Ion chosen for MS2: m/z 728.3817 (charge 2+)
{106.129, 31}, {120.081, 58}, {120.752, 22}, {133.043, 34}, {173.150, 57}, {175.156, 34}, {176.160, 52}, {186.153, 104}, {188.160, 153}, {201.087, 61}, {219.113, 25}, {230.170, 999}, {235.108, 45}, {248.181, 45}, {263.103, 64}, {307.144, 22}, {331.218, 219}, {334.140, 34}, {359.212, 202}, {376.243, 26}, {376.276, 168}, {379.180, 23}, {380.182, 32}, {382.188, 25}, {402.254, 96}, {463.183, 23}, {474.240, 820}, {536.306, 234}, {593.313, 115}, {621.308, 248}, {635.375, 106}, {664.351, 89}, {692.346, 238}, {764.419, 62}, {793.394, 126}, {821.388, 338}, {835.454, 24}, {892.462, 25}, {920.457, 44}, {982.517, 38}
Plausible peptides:
1. [TMT6plex]-EDFAEVC[Carbamidomethyl]K[TMT6plex], probability 99%
PTMs: a TMT 6/10/11-plex tag on the N-terminus, carbamidomethylation on C7 and a TMT 6/10/11-plex tag on K8 | Calculated mass: 1454.7481 Da | Precursor error: +0.5 ppm | Backbone bonds with an ion: 7 of 7 | Protein: Multiple myeloma tumor-associated protein 2 (MMTAG2, Q9BU76) | Observed mass: 1454.749 Da
Ion assignments: {"120.08": "imm. F", "133.04": "imm. C(cam)", "201.09": "AE internal", "219.11": "FA internal", "230.17": "whole tag", "235.11": "DF-CO internal", "263.10": "DF internal", "331.22": "a_1", "334.14": "DFA internal", "359.21": "b_1", "376.28": "y_1", "463.18": "DFAE internal", "474.24": "b_2", "536.31": "y_2", "593.31": "a_3", "621.31": "b_3", "635.38": "y_3", "664.35": "a_4", "692.35": "b_4", "764.42": "y_4", "793.39": "a_5", "821.39": "b_5", "835.45": "y_5", "892.46": "a_6", "920.46": "b_6", "982.52": "y_6"}

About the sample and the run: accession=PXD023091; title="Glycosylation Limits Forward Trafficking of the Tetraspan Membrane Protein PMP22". Organism(s): Homo sapiens. Conditions of this sample: strain: HEK293; material: cell lysate; treatment: anti-myc co-immunoprecipitation (PMP22 bait); extract: anti-myc immunoprecipitate; method: TMT 6-plex, MudPIT LC-MS/MS. Digestion protease: trypsin. Fragmentation = HCD.